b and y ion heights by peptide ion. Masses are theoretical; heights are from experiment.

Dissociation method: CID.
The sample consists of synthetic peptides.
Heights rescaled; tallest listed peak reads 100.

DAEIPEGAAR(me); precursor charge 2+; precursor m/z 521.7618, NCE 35
187.07	3	b2
260.17	2	y2
307.67	2	y6(2+)
316.11	22	b3
364.21	3	y7(2+)
388.23	2	y4
429.20	63	b4
614.33	100	y6
727.41	11	y7
783.35	2	b8
856.45	2	y8

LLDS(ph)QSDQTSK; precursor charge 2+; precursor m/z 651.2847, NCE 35
227.18	42	b2
234.14	17	y2
335.19	48	y3
342.20	42	b3
463.25	38	y4
480.69	25	y8(2+)
509.20	2	b4
538.20	11	y9(2+)
578.28	37	y5
594.74	54	y10(2+)
637.26	10	b5
665.31	81	y6
724.29	6	b6
793.37	21	y7
839.32	32	b7
960.37	38	y8
967.38	11	b8
1068.42	5	b9
1075.39	100	y9
1155.46	6	b10
1188.48	1	y10

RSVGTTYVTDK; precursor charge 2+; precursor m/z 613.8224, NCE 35
244.14	6	b2
262.14	24	y2
343.21	2	b3
363.19	51	y3
363.69	7	y6(2+)
383.20	2	b7(2+)
400.23	2	b4
432.73	1	b8(2+)
462.26	19	y4
483.26	8	b9(2+)
501.28	6	b5
602.33	18	b6
625.32	7	y5
726.37	6	y6
765.39	58	b7
864.46	100	b8
884.44	5	y8
965.51	47	b9
983.50	5	y9
1070.54	10	y10
1080.53	80	b10

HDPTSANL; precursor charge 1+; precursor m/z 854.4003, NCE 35
253.09	2	b2
404.21	1	y4
451.19	4	b4
538.23	3	b5
602.31	100	y6
609.26	17	b6
717.34	11	y7
723.31	22	b7

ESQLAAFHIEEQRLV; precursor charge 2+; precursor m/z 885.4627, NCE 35
345.14	5	b3
387.27	6	y3
458.22	2	b4
512.28	7	y8(2+)
515.33	38	y4
529.26	5	b5
563.78	2	b10(2+)
585.82	2	y9(2+)
600.30	9	b6
621.34	5	y10(2+)
628.30	2	b11(2+)
644.37	30	y5
656.85	15	y11(2+)
713.40	15	y12(2+)
747.37	11	b7
770.38	44	b13(2+)
773.42	64	y6
777.43	6	y13(2+)
820.94	25	y14(2+)
826.92	65	b14(2+)
997.51	30	b9
1023.56	100	y8
1126.55	19	b10
1170.63	78	y9
1241.66	69	y10
1255.60	23	b11
1312.70	38	y11
1383.65	6	b12
1425.78	7	y12

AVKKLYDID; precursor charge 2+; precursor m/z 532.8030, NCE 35
171.11	12	b2
247.13	23	y2
299.21	4	b3
352.23	1	b6(2+)
362.16	4	y3
409.74	30	b7(2+)
427.30	7	b4
447.75	72	y7(2+)
466.28	100	b8(2+)
497.28	21	y8(2+)
525.22	10	y4
540.39	12	b5
638.30	4	y5
703.45	37	b6
766.40	31	y6
818.48	63	b7
894.49	51	y7
931.56	9	b8

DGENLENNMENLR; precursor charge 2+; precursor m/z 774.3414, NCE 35
288.20	9	y2
302.10	5	b3
402.25	36	y3
416.14	5	b4
510.23	3	y8(2+)
529.23	16	b5
531.29	36	y4
566.77	2	y9(2+)
623.80	15	y10(2+)
658.27	18	b6
662.33	30	y5
688.32	7	y11(2+)
716.83	21	y12(2+)
886.35	6	b8
890.41	71	y7
1017.39	24	b9
1019.46	100	y8
1132.54	23	y9
1146.44	16	b10
1246.58	11	y10
1260.48	4	b11
1373.56	13	b12
1375.63	3	y11

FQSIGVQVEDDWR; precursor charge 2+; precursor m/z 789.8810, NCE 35
276.13	19	b2
361.20	27	y2
363.17	7	b3
476.25	9	b4
523.75	1	y8(2+)
533.27	3	b5
591.25	15	y4
608.80	2	y10(2+)
632.34	9	b6
652.32	12	y11(2+)
716.35	6	y12(2+)
720.29	30	y5
760.40	10	b7
819.36	31	y6
859.47	8	b8
947.42	62	y7
988.51	5	b9
1046.49	17	y8
1103.54	100	b10
1216.60	21	y10
1218.56	26	b11
1303.63	57	y11
1404.64	3	b12
1431.69	2	y12